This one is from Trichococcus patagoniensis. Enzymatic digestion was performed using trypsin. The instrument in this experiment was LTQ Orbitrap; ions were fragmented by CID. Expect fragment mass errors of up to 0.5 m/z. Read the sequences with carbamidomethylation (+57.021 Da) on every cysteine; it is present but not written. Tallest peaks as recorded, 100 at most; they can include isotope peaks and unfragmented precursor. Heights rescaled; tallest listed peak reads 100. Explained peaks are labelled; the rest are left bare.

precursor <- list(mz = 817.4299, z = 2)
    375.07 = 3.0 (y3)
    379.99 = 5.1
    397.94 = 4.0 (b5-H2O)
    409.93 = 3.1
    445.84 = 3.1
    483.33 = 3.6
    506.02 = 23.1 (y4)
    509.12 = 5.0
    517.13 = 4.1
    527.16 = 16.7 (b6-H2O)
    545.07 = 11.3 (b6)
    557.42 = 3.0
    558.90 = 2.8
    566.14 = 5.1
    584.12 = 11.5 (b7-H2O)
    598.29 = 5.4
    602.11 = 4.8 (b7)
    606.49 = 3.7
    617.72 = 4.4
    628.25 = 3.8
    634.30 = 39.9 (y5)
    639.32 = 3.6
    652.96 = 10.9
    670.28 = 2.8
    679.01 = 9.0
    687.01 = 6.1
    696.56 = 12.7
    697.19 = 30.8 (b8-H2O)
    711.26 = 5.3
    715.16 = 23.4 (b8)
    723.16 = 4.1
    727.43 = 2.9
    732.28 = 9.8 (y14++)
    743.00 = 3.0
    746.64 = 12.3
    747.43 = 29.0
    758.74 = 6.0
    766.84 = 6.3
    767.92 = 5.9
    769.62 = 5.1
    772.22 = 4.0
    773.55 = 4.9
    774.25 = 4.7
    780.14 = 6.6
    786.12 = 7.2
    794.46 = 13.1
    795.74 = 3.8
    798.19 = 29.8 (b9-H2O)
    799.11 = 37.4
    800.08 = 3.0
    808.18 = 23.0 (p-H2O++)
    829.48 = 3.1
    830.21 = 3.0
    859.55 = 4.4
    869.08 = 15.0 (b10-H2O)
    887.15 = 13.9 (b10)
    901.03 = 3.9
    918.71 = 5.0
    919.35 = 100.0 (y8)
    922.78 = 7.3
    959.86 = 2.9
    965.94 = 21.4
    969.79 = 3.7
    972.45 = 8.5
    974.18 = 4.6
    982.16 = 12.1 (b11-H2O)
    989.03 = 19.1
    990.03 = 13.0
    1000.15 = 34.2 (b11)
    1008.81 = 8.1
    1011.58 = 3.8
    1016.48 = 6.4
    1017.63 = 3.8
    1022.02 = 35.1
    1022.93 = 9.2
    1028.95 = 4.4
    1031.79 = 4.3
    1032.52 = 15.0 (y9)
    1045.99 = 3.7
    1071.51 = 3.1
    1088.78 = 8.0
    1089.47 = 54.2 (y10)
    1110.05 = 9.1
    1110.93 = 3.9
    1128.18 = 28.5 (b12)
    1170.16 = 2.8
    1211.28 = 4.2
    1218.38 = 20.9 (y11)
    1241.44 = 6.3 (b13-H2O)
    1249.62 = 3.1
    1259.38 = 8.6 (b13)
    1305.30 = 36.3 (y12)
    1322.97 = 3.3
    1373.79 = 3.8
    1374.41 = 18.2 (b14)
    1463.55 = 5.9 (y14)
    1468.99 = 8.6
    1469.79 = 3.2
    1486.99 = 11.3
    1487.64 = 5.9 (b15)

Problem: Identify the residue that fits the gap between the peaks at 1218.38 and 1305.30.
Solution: Observed 86.92, residue mass 87.03, matched to serine (S).

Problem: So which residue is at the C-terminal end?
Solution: K, lysine.

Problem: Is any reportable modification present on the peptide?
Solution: Negative.

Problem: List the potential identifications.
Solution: VAGTSEGITALQMDIK
Probability: 99%

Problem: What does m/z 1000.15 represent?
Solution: m/z 1000.15, ion b11, the first 11 residues (VAGTSEGITAL), charge 1+.